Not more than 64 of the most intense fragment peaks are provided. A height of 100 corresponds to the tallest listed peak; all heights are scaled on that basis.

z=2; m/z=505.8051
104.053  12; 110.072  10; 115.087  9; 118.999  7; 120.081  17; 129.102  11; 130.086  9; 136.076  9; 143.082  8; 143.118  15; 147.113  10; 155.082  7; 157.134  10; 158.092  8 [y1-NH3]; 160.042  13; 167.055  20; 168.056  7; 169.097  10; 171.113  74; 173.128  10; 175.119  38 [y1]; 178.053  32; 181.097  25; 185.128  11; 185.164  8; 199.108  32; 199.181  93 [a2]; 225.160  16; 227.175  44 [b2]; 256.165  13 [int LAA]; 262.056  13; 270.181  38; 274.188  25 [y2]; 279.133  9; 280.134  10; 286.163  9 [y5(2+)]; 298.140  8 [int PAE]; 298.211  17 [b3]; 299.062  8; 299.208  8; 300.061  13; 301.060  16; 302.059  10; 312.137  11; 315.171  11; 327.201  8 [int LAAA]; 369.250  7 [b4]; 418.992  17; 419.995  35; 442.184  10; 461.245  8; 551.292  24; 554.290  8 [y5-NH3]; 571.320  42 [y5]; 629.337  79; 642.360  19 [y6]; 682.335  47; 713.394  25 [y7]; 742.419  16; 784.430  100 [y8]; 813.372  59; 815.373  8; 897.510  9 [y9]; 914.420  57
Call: ILAAAPAEVR
Confidence: 99%
Lower-ranked matches: -
Formula: C45H79N13O13 | Error: +3.6 ppm | Intensity explained: 35% | Cleavages seen: 7 of 9 | Protein: Magnesium transporter MgtE intracellular domain-containing protein (CHLRE_07g337582v5, A0A2K3DKC8) | Organism: Chlamydomonas reinhardtii | Neutral mass: 1009.596 Da | Residues the ladder does not order: P6-E8
Apparently also in the isolation window: GLVIPAQGTR (2+), giving b2 171.113, b3 270.181, y4 461.245, y6 629.337, y7 742.419

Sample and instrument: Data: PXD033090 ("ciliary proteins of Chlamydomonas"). Biological source: Chlamydomonas reinhardtii. Cilia isolated by pH shock deciliation and sucrose gradient; RIPA lysis, acetone precipitation, reduction/alkylation, trypsin digestion in SDC; nano-LC C18 (EASY-nLC1200) on Q Exactive HF-X, DDA top 20 HCD; label-free quantification. Experimental condition: strain: 21gr (CC-1690, mt+); genotype: wild type; material: cilia. Digestion protease: trypsin. Fragmentation mode: HCD.